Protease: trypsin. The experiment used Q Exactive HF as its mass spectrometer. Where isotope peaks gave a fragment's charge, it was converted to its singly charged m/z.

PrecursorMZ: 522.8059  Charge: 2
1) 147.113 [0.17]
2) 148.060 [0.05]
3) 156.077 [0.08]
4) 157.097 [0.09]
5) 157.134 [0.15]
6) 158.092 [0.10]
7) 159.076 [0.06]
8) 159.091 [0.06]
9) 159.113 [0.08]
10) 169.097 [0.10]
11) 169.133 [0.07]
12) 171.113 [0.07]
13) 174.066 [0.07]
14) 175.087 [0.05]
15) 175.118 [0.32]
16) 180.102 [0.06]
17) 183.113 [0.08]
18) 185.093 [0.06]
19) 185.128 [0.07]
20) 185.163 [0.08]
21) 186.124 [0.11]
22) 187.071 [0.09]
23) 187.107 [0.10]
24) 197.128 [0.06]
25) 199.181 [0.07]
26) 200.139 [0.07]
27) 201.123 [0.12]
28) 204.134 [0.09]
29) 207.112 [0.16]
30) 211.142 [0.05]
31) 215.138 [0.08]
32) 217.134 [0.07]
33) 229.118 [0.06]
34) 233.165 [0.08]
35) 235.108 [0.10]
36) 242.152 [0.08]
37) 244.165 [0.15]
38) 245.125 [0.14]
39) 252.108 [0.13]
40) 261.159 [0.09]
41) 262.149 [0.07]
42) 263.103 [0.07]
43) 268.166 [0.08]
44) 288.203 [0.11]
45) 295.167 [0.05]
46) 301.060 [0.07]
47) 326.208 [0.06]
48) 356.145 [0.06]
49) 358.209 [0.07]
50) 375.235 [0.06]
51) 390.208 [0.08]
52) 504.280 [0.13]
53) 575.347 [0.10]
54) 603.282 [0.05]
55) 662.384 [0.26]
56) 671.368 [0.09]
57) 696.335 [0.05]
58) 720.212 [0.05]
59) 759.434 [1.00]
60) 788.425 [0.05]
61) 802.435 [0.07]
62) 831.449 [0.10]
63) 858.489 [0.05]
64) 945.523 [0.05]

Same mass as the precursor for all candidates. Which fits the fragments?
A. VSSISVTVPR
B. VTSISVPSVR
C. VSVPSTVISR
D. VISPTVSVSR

Option C.

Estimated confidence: almost certain
Interpreted peaks:
  158.092 y1-NH3
  159.113 a2
  169.097 b2-H2O
  175.118 y1
  187.107 b2
  245.125 y2-NH3
  262.149 y2
  268.166 b3-H2O
  358.209 y3-NH3
  375.235 y3
  575.347 y5
  662.384 y6
  759.434 y7
  858.489 y8
  945.523 y9